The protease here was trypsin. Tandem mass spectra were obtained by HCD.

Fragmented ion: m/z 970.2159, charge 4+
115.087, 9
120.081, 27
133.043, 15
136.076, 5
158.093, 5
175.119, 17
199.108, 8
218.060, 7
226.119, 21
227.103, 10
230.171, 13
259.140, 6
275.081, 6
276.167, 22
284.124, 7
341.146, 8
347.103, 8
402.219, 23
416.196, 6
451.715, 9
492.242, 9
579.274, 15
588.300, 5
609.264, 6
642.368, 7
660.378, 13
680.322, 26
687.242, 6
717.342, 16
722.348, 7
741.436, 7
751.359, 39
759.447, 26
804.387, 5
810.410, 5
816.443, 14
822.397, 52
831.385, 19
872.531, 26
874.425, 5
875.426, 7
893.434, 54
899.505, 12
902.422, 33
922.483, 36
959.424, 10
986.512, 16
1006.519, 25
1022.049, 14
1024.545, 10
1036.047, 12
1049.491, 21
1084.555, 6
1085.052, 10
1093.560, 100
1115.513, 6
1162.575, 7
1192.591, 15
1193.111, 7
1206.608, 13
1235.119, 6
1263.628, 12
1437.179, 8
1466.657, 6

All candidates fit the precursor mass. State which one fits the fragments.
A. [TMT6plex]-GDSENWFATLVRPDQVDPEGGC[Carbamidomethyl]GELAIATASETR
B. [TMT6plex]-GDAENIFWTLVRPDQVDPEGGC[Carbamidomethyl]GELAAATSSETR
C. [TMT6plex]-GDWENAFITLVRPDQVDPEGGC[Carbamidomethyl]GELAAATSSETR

C = [TMT6plex]-GDWENAFITLVRPDQVDPEGGC[Carbamidomethyl]GELAAATSSETR. Matches among the b and y ions: 5 for A, 21 for B and 26 for C.

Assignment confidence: secure
Fragment annotation: 120.08 immonium F, 133.04 immonium C(cam), 158.09 y1-NH3, 175.12 y1, 199.11 int PE-CO, 218.06 int GC[Carbamidomethyl], 227.10 int PE, 230.17 tag ion, 259.14 y2-NH3, 275.08 int GGC[Carbamidomethyl], 276.17 y2, 284.12 int PEG, 341.15 int PDQ, 347.10 int C[Carbamidomethyl]GE, 402.22 b2, 492.24 y4, 579.27 y5, 588.30 b3, 680.32 y6, 717.34 b4, 751.36 y7, 804.39 y8-H2O, 816.44 b12^2+, 822.40 y8, 831.39 b5, 874.43 a6, 875.43 y9-H2O, 893.43 y9, 902.42 b6, 922.48 b14^2+, 986.51 b15^2+, 1006.52 y10, 1036.05 b16^2+, 1049.49 b7, 1084.56 b17-H2O^2+, 1085.05 b17-NH3^2+, 1093.56 b17^2+, 1162.58 b8, 1192.59 y12, 1206.61 b19^2+, 1235.12 b20^2+, 1263.63 b9, 1466.66 y15